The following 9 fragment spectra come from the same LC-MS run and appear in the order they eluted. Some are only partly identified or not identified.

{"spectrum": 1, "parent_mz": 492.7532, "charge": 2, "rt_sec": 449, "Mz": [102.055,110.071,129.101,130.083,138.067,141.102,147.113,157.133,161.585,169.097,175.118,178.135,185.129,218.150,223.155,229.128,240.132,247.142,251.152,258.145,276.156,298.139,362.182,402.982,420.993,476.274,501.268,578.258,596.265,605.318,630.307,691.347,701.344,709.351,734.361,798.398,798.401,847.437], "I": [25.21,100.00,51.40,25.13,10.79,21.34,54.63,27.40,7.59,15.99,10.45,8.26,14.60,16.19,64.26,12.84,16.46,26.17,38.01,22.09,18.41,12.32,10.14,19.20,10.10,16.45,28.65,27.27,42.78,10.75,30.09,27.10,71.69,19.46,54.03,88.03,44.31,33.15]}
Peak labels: 147.113 [y1 +K], 276.156 [y2 +E], 476.274 [y4 +SL], 605.318 [y5 +E], 734.361 [y6 +E], 847.437 [y7 +I], 251.152 [b2 +HI], 596.265 [b5 +EES], 709.351 [b6 +L], 129.101 [y1-H2O], 258.145 [y2-H2O], 362.182 [b3-H2O], 578.258 [b5-H2O], 691.347 [b6-H2O], 223.155 [a2], 102.055 [immonium E], 110.071 [immonium H]
Sequence: HIEESLEK (confidence 99%)
Mods: none | Neutral mass: 983.492 Da | Specificity: one end was not made by the enzyme | Order not fixed by the main ion series: none

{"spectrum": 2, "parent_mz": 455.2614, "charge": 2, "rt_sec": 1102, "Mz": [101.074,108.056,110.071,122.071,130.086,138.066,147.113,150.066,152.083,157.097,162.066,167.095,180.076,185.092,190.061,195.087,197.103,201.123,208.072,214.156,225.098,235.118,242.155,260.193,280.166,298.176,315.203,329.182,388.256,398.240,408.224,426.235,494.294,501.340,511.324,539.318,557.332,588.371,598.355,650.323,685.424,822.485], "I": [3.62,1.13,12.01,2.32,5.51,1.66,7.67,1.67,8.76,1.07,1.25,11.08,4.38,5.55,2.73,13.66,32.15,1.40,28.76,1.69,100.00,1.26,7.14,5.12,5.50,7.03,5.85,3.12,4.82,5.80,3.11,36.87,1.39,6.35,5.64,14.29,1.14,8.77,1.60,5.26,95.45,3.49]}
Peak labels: 147.113 [y1 +K], 260.193 [y2 +I], 388.256 [y3 +Q], 501.340 [y4 +L], 588.371 [y5 +S], 685.424 [y6 +P], 822.485 [y7 +H], 225.098 [b2 +SH], 650.323 [b6], 130.086 [y1-NH3], 197.103 [a2], 157.097 [int(PS-CO)], 185.092 [int(PS)], 201.123 [int(SL)], 235.118 [int(HP)], 280.166 [int(PSL-H2O)], 298.176 [int(PSL)], 329.182 [int(SLQ)], 426.235 [int(PSLQ)], 539.318 [int(PSLQI)], 110.071 [immonium H]
Sequence: SHPSLQIK (confidence 99%)
Mods: none | Neutral mass: 908.508 Da | Specificity: one end was not made by the enzyme | Order not fixed by the main ion series: none

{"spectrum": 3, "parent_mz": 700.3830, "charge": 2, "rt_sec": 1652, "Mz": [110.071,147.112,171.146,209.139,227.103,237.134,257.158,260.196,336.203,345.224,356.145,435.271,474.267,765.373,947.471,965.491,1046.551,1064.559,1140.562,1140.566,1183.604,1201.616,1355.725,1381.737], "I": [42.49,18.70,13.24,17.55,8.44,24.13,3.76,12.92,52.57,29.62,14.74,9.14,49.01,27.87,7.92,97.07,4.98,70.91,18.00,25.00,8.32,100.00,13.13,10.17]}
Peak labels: 147.112 [y1 +K], 260.196 [y2 +L], 765.373 [y6], 965.491 [y8 +TV], 1064.559 [y9 +V], 1201.616 [y10 +H], 336.203 [b3 +VVH], 435.271 [b4 +V], 1140.566 [b10], 947.471 [y8-H2O], 1046.551 [y9-H2O], 1183.604 [y10-H2O], 171.146 [a2], 209.139 [int(VH-CO)], 237.134 [int(VH)], 110.071 [immonium H]
Sequence: VVHVTVPEQELK with a sodium ion in place of a proton (+21.982 Da); the site is not settled (confidence 90%)
Neutral mass: 1398.751 Da

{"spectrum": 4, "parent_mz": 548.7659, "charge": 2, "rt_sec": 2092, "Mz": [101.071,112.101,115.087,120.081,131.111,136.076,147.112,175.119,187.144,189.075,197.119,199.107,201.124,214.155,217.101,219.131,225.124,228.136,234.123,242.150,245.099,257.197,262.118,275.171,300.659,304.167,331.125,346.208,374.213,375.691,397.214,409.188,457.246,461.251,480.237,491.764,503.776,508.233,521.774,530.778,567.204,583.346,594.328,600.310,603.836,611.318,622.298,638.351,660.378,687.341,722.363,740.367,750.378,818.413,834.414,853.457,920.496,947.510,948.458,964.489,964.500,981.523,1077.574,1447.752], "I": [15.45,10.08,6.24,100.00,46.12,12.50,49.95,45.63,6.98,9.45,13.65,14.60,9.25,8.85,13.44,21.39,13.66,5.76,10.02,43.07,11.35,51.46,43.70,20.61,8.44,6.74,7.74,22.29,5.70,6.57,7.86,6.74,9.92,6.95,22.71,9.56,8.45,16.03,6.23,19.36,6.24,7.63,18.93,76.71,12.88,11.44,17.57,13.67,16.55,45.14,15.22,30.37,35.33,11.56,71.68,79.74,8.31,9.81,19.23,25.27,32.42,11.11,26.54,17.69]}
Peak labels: 175.119 [y1 +R], 374.213 [y3 +QA], 600.310 [y5 +PE], 300.659 [y5²⁺], 687.341 [y6 +S], 834.414 [y7 +F], 948.458 [y8 +N], 262.118 [b2 +FN], 409.188 [b3 +F], 234.123 [a2], 101.071 [immonium Q], 120.081 [immonium F]
Sequence: FNFSPEQAR with an M+1 precursor (confidence 99%)
Mods: none | Neutral mass: 1095.517 Da (M+1 peak) | Order not fixed by the main ion series: P5-E6, Q7-A8

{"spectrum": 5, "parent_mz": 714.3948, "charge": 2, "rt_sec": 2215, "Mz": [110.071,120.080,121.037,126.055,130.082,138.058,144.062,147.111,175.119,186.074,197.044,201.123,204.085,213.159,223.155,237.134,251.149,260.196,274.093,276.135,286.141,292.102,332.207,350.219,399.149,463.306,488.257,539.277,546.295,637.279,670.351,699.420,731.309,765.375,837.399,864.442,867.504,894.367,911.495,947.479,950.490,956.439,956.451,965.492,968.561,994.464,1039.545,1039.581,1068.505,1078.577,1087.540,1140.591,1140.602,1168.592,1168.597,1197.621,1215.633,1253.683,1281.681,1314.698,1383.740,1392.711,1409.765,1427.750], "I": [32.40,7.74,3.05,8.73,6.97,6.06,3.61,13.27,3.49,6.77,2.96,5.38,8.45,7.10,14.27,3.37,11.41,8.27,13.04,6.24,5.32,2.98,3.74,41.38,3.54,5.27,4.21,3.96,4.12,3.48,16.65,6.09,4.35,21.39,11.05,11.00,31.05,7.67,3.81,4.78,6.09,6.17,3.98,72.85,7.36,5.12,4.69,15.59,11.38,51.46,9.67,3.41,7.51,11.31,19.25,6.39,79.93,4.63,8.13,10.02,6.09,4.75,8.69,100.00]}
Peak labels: 147.111 [y1 +K], 260.196 [y2 +L], 765.375 [y6], 864.442 [y7 +V], 965.492 [y8 +T], 1078.577 [y9 +I], 1215.633 [y10 +H], 1314.698 [y11 +V], 213.159 [b2 +LV], 350.219 [b3 +H], 463.306 [b4 +I], 911.495 [b8], 1039.545 [b9 +Q], 1168.597 [b10 +E], 1281.681 [b11 +L], 947.479 [y8-H2O], 1197.621 [y10-H2O], 1140.602 [a10], 1253.683 [a11], 201.123 [int(TV)], 223.155 [int(HI-CO)], 237.134 [int(VH)], 251.149 [int(HI)], 110.071 [immonium H]
Sequence: LVHITVPEQELK + a sodium ion in place of a proton (+21.982 Da) (site open) (confidence 90%)
Protein: Vitellogenin (EOD39_13742, A0A662YPA3) | Location: 227-238 | Neutral mass: 1426.775 Da

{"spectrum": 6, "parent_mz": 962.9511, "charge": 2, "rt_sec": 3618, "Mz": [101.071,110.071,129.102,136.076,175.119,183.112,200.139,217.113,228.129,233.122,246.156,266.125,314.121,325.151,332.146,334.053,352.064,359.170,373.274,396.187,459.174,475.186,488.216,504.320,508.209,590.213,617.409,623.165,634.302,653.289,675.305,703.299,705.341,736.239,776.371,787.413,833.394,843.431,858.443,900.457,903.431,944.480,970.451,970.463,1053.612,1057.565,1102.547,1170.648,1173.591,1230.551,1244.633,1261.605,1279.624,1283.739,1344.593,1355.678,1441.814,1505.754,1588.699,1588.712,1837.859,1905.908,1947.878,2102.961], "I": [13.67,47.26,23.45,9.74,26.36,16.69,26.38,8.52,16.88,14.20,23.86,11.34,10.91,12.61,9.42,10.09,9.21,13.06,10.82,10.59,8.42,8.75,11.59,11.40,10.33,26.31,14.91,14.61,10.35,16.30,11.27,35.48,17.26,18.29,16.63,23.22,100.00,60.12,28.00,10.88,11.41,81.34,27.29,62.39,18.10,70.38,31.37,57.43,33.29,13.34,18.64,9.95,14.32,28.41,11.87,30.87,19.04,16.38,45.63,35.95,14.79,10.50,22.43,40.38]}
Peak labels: 175.119 [y1 +R], 843.431 [y7], 944.480 [y8 +T], 1057.565 [y9 +I], 1170.648 [y10 +L], 1283.739 [y11 +L], 1441.814 [y13 +GT], 352.064 [b3 +DSC(+45.99)], 334.053 [b3-H2O], 623.165 [b6-H2O], 736.239 [b7-H2O]
Sequence: DSC(+45.99)MGTLLITPVNDKDR with an M+1 precursor (confidence 99%)
Mods: methylthio (MMTS) blocking on C3 | Protein: Complement C3-like isoform X1 (C3, A0AAD8CN44) | Location: 551-567 | Neutral mass: 1923.888 Da (M+1 peak) | Order not fixed by the main ion series: D1-C3, G5-T6, P11-D16

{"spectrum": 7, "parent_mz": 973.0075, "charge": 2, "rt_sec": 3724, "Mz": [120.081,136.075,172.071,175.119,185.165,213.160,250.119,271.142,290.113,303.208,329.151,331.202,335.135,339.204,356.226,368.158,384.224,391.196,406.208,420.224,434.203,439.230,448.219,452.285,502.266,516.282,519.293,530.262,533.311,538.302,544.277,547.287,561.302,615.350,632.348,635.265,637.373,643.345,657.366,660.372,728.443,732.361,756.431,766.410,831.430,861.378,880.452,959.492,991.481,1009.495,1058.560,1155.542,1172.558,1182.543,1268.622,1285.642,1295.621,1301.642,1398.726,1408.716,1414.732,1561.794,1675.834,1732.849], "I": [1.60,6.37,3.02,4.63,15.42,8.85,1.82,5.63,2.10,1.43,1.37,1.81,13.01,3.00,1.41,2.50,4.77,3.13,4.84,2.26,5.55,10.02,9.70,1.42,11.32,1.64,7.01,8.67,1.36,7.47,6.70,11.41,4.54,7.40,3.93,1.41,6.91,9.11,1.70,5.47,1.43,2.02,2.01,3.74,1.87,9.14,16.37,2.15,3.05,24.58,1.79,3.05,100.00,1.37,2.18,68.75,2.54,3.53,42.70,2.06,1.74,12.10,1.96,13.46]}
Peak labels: 175.119 [y1 +R], 439.230 [y3 +YT], 538.302 [y4 +V], 637.373 [y5 +V], 766.410 [y6 +E], 880.452 [y7 +N], 1009.495 [y8 +E], 1172.558 [y9 +Y], 1285.642 [y10 +I], 1398.726 [y11 +L], 1561.794 [y12 +Y], 1675.834 [y13 +N], 1732.849 [y14 +G], 213.160 [b2 +IV], 384.224 [b4 +GN], 547.287 [b5 +Y], 660.372 [b6 +L], 991.481 [y8-H2O], 1268.622 [y10-NH3], 530.262 [b5-NH3], 643.345 [b6-NH3], 756.431 [b7-NH3], 185.165 [a2], 356.226 [a4], 519.293 [a5], 172.071 [int(GN)], 271.142 [int(VGN)], 335.135 [int(GNY)], 391.196 [int(NYL)], 434.203 [int(VGNY)], 448.219 [int(GNYL)], 136.075 [immonium Y]
Sequence: IVGNYLIYENEVVYTR (confidence 75%) or another sequence or form (confidence 25%)
Neutral mass: 1944.000 Da

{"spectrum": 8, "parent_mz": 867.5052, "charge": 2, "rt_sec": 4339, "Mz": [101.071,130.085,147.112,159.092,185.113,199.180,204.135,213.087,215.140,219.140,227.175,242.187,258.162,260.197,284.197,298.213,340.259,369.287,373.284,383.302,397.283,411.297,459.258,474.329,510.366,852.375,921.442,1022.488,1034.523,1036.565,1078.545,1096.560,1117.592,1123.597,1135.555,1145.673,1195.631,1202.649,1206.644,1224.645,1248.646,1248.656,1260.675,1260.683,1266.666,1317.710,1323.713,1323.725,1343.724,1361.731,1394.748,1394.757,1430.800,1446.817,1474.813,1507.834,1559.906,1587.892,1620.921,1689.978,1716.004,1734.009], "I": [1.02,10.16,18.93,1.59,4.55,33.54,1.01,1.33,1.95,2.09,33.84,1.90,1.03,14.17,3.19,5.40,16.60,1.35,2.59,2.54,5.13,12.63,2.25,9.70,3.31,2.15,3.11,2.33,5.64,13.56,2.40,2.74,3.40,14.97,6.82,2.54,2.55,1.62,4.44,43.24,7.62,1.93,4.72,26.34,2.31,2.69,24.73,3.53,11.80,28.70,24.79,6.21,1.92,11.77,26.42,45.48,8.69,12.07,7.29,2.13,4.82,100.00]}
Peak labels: 147.112 [y1 +K], 260.197 [y2 +I], 373.284 [y3 +L], 474.329 [y4 +T], 1036.565 [y9], 1123.597 [y10 +S], 1224.645 [y11 +T], 1323.713 [y12 +V], 1394.748 [y13 +A], 1507.834 [y14 +L], 1620.921 [y15 +I], 227.175 [b2 +II], 340.259 [b3 +L], 411.297 [b4 +A], 510.366 [b5 +V], 1260.683 [b12], 1361.731 [b13 +T], 1474.813 [b14 +L], 1587.892 [b15 +I], 130.085 [y1-NH3], 242.187 [y2-H2O], 1206.644 [y11-H2O], 1343.724 [b13-H2O], 199.180 [a2], 383.302 [a4], 1446.817 [a14], 1559.906 [a15], 1734.009 [p], 215.140 [int(TI)], 284.197 [int(LAV)], 298.213 [int(ILA)], 397.283 [int(ILAV)]
Sequence: IILAVTSPNTIDTLIK, carrying a sodium ion in place of a proton (+21.982 Da) at an undetermined site (confidence 90%)
Protein: Vitellogenin (E1AW13) | Location: 1419-1434 | Neutral mass: 1732.996 Da

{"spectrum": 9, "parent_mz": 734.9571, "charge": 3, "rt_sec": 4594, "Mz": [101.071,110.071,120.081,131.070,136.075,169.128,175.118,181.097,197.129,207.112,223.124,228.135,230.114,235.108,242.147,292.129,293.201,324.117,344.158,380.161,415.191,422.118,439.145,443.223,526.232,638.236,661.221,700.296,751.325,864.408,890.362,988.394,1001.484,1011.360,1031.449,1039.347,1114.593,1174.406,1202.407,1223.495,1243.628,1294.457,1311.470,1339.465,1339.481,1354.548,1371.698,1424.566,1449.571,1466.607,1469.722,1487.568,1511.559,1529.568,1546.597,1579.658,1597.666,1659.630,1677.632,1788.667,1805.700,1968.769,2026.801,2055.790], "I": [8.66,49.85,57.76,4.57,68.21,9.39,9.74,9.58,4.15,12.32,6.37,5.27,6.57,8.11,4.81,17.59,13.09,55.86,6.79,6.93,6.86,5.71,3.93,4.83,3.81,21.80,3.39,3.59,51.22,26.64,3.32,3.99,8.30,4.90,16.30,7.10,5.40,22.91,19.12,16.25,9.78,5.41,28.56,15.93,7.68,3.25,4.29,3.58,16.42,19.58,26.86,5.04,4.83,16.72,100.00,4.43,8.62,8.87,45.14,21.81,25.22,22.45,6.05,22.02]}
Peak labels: none
Sequence: not identified
Neutral mass: 2201.849 Da

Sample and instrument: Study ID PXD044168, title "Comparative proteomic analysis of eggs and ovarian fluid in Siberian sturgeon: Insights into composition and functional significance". The sample was obtained from Acipenser baerii. enzyme=trypsin. MS used: Orbitrap Exploris 480.